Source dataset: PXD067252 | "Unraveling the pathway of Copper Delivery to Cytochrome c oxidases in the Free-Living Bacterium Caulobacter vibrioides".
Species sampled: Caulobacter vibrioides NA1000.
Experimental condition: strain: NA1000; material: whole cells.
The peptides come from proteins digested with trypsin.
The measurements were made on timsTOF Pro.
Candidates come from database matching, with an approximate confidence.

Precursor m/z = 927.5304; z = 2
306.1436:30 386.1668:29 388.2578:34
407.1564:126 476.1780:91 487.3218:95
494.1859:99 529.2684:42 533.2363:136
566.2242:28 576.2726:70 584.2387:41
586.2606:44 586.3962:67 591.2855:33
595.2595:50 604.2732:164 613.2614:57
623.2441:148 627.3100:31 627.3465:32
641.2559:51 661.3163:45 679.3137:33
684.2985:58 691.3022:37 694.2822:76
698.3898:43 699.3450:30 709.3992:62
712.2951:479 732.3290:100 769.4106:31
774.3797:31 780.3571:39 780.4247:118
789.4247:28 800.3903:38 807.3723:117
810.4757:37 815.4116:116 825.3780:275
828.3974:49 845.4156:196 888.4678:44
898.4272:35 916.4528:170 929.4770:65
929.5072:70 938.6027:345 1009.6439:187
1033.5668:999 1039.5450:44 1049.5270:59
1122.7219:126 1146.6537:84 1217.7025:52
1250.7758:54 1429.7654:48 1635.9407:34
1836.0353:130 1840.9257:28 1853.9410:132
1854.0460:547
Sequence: AFGEGAAQLAPAALVVGIAK - high, 90%
Formula: C85H140N22O24 | Cleavages seen: 9 of 19 | Organism: Caulobacter vibrioides | Measured neutral mass: 1853.046 Da | Residues whose order the peaks leave open: A1-F2, G3-A6, P11-L14, G17-K20
Peak annotations: precursor = 1854.0460, y10 = 938.6027, b9 = 845.4156, y11 = 1009.6439, b10 = 916.4528, b7 = 604.2732, b6 = 533.2363, y12 = 1122.7219, b8 = 732.3290, y5 = 487.3218, y6 = 586.3962, y13 = 1250.7758, b9-NH3 = 828.3974, b7-H2O = 586.2606, b10-H2O = 898.4272, y4 = 388.2578, y18 = 1635.9407